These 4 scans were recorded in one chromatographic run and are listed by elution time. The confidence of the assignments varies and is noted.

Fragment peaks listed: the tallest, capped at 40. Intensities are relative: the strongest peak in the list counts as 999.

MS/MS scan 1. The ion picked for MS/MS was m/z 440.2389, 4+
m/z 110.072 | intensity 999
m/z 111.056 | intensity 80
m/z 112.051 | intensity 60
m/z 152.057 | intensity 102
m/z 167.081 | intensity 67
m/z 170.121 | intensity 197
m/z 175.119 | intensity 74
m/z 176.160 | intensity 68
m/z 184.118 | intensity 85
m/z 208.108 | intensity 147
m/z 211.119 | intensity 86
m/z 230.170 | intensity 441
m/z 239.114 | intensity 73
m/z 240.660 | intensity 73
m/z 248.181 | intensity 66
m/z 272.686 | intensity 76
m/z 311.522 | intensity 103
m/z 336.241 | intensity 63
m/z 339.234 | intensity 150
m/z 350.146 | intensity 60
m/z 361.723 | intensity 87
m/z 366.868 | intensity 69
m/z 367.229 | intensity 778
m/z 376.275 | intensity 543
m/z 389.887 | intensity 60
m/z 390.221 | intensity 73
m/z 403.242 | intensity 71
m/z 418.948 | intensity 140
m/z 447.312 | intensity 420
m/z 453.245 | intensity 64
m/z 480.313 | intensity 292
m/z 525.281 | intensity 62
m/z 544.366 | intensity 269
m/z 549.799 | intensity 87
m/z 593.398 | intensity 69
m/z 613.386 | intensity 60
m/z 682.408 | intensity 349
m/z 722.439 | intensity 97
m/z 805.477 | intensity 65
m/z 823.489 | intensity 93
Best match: [TMT6plex]-HLLETHSS[Phospho]PAK[TMT6plex], 0.80; else [TMT6plex]-HLLETHS[Phospho]SPAK[TMT6plex], 0.10; else [TMT6plex]-HLLET[Phospho]HSSPAK[TMT6plex], 0.05
The fragments leave the site open.
Organism: Mus musculus | Observed mass: 1756.926 Da
Annotated peaks (first sequence):
m/z 110.072 | intensity 999 | ann imm(H)
m/z 111.056 | intensity 80 | ann unassigned
m/z 112.051 | intensity 60 | ann unassigned
m/z 152.057 | intensity 102 | ann unassigned
m/z 167.081 | intensity 67 | ann unassigned
m/z 170.121 | intensity 197 | ann unassigned
m/z 175.119 | intensity 74 | ann unassigned
m/z 176.160 | intensity 68 | ann unassigned
m/z 184.118 | intensity 85 | ann b1++
m/z 208.108 | intensity 147 | ann unassigned
m/z 211.119 | intensity 86 | ann internal-TH-CO
m/z 230.170 | intensity 441 | ann cleaved tag
m/z 239.114 | intensity 73 | ann internal-TH
m/z 240.660 | intensity 73 | ann b2++
m/z 248.181 | intensity 66 | ann unassigned
m/z 272.686 | intensity 76 | ann y3++
m/z 311.522 | intensity 103 | ann unassigned
m/z 336.241 | intensity 63 | ann unassigned
m/z 339.234 | intensity 150 | ann a1
m/z 350.146 | intensity 60 | ann unassigned
m/z 361.723 | intensity 87 | ann b4++
m/z 366.868 | intensity 69 | ann unassigned
m/z 367.229 | intensity 778 | ann b1
m/z 376.275 | intensity 543 | ann y1
m/z 389.887 | intensity 60 | ann unassigned
m/z 390.221 | intensity 73 | ann unassigned
m/z 403.242 | intensity 71 | ann b5-H2O++
m/z 418.948 | intensity 140 | ann unassigned
m/z 447.312 | intensity 420 | ann y2
m/z 453.245 | intensity 64 | ann unassigned
m/z 480.313 | intensity 292 | ann b2
m/z 525.281 | intensity 62 | ann unassigned
m/z 544.366 | intensity 269 | ann y3
m/z 549.799 | intensity 87 | ann unassigned
m/z 593.398 | intensity 69 | ann b3
m/z 613.386 | intensity 60 | ann y4-H3PO4
m/z 682.408 | intensity 349 | ann unassigned
m/z 722.439 | intensity 97 | ann b4
m/z 805.477 | intensity 65 | ann b5-H2O
m/z 823.489 | intensity 93 | ann b5

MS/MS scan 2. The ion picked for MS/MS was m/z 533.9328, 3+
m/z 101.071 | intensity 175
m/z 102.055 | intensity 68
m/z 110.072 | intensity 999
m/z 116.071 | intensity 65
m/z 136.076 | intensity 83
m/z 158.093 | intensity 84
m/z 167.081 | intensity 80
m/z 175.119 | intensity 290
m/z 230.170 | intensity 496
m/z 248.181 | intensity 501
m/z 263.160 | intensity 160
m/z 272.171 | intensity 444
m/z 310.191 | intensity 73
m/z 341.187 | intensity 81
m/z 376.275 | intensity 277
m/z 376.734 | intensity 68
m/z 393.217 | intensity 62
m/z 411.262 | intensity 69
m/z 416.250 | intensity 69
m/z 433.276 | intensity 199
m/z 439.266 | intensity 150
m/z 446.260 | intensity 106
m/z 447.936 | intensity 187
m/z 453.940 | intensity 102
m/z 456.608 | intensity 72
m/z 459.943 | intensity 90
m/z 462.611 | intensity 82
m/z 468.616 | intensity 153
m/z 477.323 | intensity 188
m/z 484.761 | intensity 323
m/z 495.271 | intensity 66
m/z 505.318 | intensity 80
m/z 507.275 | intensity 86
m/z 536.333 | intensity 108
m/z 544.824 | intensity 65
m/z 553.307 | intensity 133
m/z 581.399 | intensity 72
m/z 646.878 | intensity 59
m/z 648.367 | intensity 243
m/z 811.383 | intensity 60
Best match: [TMT6plex]-SFPSS[Phospho]HGLTTTR, 0.35; else [TMT6plex]-S[Phospho]FPSSHGLTTTR, 0.30; else [TMT6plex]-SFPS[Phospho]SHGLTTTR, 0.25
The fragments leave the site open.
Organism: Mus musculus | Observed mass: 1598.777 Da
Annotated peaks (first sequence):
m/z 101.071 | intensity 175 | ann unassigned
m/z 102.055 | intensity 68 | ann unassigned
m/z 110.072 | intensity 999 | ann imm(H)
m/z 116.071 | intensity 65 | ann unassigned
m/z 136.076 | intensity 83 | ann unassigned
m/z 158.093 | intensity 84 | ann y1-NH3
m/z 167.081 | intensity 80 | ann unassigned
m/z 175.119 | intensity 290 | ann y1
m/z 230.170 | intensity 496 | ann cleaved tag
m/z 248.181 | intensity 501 | ann unassigned
m/z 263.160 | intensity 160 | ann unassigned
m/z 272.171 | intensity 444 | ann unassigned
m/z 310.191 | intensity 73 | ann unassigned
m/z 341.187 | intensity 81 | ann unassigned
m/z 376.275 | intensity 277 | ann unassigned
m/z 376.734 | intensity 68 | ann unassigned
m/z 393.217 | intensity 62 | ann y7++
m/z 411.262 | intensity 69 | ann unassigned
m/z 416.250 | intensity 69 | ann unassigned
m/z 433.276 | intensity 199 | ann unassigned
m/z 439.266 | intensity 150 | ann unassigned
m/z 446.260 | intensity 106 | ann b2-H2O
m/z 447.936 | intensity 187 | ann unassigned
m/z 453.940 | intensity 102 | ann unassigned
m/z 456.608 | intensity 72 | ann unassigned
m/z 459.943 | intensity 90 | ann unassigned
m/z 462.611 | intensity 82 | ann unassigned
m/z 468.616 | intensity 153 | ann unassigned
m/z 477.323 | intensity 188 | ann unassigned
m/z 484.761 | intensity 323 | ann unassigned
m/z 495.271 | intensity 66 | ann unassigned
m/z 505.318 | intensity 80 | ann unassigned
m/z 507.275 | intensity 86 | ann unassigned
m/z 536.333 | intensity 108 | ann unassigned
m/z 544.824 | intensity 65 | ann unassigned
m/z 553.307 | intensity 133 | ann unassigned
m/z 581.399 | intensity 72 | ann unassigned
m/z 646.878 | intensity 59 | ann unassigned
m/z 648.367 | intensity 243 | ann b4
m/z 811.383 | intensity 60 | ann unassigned

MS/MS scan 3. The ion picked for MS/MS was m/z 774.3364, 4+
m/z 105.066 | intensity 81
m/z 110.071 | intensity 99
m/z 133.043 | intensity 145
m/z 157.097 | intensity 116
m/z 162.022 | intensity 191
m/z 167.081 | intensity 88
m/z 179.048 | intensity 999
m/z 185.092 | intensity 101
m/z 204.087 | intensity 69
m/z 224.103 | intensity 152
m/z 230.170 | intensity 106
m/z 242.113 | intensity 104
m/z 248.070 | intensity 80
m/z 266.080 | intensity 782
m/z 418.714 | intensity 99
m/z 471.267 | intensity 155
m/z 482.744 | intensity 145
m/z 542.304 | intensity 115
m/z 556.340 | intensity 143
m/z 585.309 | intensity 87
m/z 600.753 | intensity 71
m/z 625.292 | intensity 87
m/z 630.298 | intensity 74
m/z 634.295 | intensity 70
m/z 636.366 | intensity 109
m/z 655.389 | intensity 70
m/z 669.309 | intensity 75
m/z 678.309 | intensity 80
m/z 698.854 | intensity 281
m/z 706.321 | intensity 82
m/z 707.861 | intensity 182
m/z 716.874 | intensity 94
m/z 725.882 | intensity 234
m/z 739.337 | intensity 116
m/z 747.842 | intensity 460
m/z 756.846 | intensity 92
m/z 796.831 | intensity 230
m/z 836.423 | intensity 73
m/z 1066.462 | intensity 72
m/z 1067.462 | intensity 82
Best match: [TMT6plex]-SRT[Phospho]LS[Phospho]QSSESGTLPSGPPGHTM[Oxidation]EVSC[Carbamidomethyl], 0.50; else [TMT6plex]-S[Phospho]RTLS[Phospho]QSSESGTLPSGPPGHTM[Oxidation]EVSC[Carbamidomethyl], 0.40
The fragments leave the site open.
Organism: Mus musculus | Observed mass: 3093.316 Da
Annotated peaks (first sequence):
m/z 105.066 | intensity 81 | ann unassigned
m/z 110.071 | intensity 99 | ann imm(H)
m/z 133.043 | intensity 145 | ann imm(C(cam))
m/z 157.097 | intensity 116 | ann internal-PS-CO
m/z 162.022 | intensity 191 | ann unassigned
m/z 167.081 | intensity 88 | ann internal-PS-H2O
m/z 179.048 | intensity 999 | ann y1
m/z 185.092 | intensity 101 | ann internal-PS
m/z 204.087 | intensity 69 | ann unassigned
m/z 224.103 | intensity 152 | ann internal-PSG-H2O
m/z 230.170 | intensity 106 | ann cleaved tag
m/z 242.113 | intensity 104 | ann internal-PSG
m/z 248.070 | intensity 80 | ann y2-H2O
m/z 266.080 | intensity 782 | ann y2
m/z 418.714 | intensity 99 | ann b5-H3PO4++
m/z 471.267 | intensity 155 | ann unassigned
m/z 482.744 | intensity 145 | ann b6-H3PO4++
m/z 542.304 | intensity 115 | ann unassigned
m/z 556.340 | intensity 143 | ann b3-H3PO4
m/z 585.309 | intensity 87 | ann unassigned
m/z 600.753 | intensity 71 | ann unassigned
m/z 625.292 | intensity 87 | ann unassigned
m/z 630.298 | intensity 74 | ann unassigned
m/z 634.295 | intensity 70 | ann b9-H3PO4++
m/z 636.366 | intensity 109 | ann unassigned
m/z 655.389 | intensity 70 | ann unassigned
m/z 669.309 | intensity 75 | ann unassigned
m/z 678.309 | intensity 80 | ann unassigned
m/z 698.854 | intensity 281 | ann unassigned
m/z 706.321 | intensity 82 | ann b11-H3PO4++
m/z 707.861 | intensity 182 | ann unassigned
m/z 716.874 | intensity 94 | ann unassigned
m/z 725.882 | intensity 234 | ann unassigned
m/z 739.337 | intensity 116 | ann unassigned
m/z 747.842 | intensity 460 | ann unassigned
m/z 756.846 | intensity 92 | ann b12-H3PO4++
m/z 796.831 | intensity 230 | ann b12-H2O++
m/z 836.423 | intensity 73 | ann b5-H3PO4
m/z 1066.462 | intensity 72 | ann y10-CH4SO
m/z 1067.462 | intensity 82 | ann y10-CH4SO M+1

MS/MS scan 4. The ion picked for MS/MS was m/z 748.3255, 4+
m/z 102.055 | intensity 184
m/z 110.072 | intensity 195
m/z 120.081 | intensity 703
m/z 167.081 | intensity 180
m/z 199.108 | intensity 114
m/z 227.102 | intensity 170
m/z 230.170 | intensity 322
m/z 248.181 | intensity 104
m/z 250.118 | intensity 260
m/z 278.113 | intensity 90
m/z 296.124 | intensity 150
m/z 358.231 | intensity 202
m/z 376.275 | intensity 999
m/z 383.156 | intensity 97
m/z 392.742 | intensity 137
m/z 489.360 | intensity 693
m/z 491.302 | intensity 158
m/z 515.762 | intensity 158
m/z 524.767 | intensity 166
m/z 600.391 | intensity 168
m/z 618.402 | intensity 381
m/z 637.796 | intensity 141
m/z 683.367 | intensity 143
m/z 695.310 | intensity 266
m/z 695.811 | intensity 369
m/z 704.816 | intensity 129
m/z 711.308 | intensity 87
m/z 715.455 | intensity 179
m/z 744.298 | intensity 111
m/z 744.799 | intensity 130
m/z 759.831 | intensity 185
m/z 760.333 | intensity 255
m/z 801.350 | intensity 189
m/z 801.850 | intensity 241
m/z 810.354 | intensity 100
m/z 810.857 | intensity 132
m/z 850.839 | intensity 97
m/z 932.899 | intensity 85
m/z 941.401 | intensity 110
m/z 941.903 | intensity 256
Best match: [TMT6plex]-RHS[Phospho]WHDEDDETFDES[Phospho]PELK[TMT6plex], 0.99
Precursor error: +5.2 ppm | Cleavages seen: 5 of 18 | Organism: Mus musculus | Observed mass: 2989.273 Da
Annotated peaks:
m/z 102.055 | intensity 184 | ann imm(E)
m/z 110.072 | intensity 195 | ann imm(H)
m/z 120.081 | intensity 703 | ann imm(F)
m/z 167.081 | intensity 180 | ann unassigned
m/z 199.108 | intensity 114 | ann internal-PE-CO
m/z 227.102 | intensity 170 | ann internal-PE
m/z 230.170 | intensity 322 | ann cleaved tag
m/z 248.181 | intensity 104 | ann unassigned
m/z 250.118 | intensity 260 | ann unassigned
m/z 278.113 | intensity 90 | ann unassigned
m/z 296.124 | intensity 150 | ann unassigned
m/z 358.231 | intensity 202 | ann y4++
m/z 376.275 | intensity 999 | ann y1
m/z 383.156 | intensity 97 | ann unassigned
m/z 392.742 | intensity 137 | ann y5-H3PO4++
m/z 489.360 | intensity 693 | ann y2
m/z 491.302 | intensity 158 | ann unassigned
m/z 515.762 | intensity 158 | ann b6-H3PO4++
m/z 524.767 | intensity 166 | ann unassigned
m/z 600.391 | intensity 168 | ann y3-H2O
m/z 618.402 | intensity 381 | ann y3
m/z 637.796 | intensity 141 | ann b8-H3PO4++
m/z 683.367 | intensity 143 | ann unassigned
m/z 695.310 | intensity 266 | ann b9-H3PO4++
m/z 695.811 | intensity 369 | ann b9-H3PO4++ M+1
m/z 704.816 | intensity 129 | ann unassigned
m/z 711.308 | intensity 87 | ann unassigned
m/z 715.455 | intensity 179 | ann y4
m/z 744.298 | intensity 111 | ann b9++
m/z 744.799 | intensity 130 | ann b9++ M+1
m/z 759.831 | intensity 185 | ann b10-H3PO4++
m/z 760.333 | intensity 255 | ann b10-H3PO4++ M+1
m/z 801.350 | intensity 189 | ann y11-NH3++
m/z 801.850 | intensity 241 | ann y11-NH3++ M+1
m/z 810.354 | intensity 100 | ann b11-H3PO4++
m/z 810.857 | intensity 132 | ann b11-H3PO4++ M+1
m/z 850.839 | intensity 97 | ann unassigned
m/z 932.899 | intensity 85 | ann unassigned
m/z 941.401 | intensity 110 | ann b13-H3PO4++
m/z 941.903 | intensity 256 | ann unassigned

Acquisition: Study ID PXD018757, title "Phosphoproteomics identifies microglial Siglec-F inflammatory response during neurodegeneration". The sample was obtained from Mus musculus. Urea lysis, trypsin digestion, TMT 6/10-plex labelling, pTyr IP plus IMAC, pSer/pThr motif IP, high-pH fractionation, Fe-NTA; nanoLC-MS/MS on Q Exactive Plus/HF-X Orbitrap, HCD. Conditions of this sample: method: TMT labelled, phosphopeptide enrichment, LC-MS/MS. The enzyme used for digestion was trypsin. Fragmentation | HCD.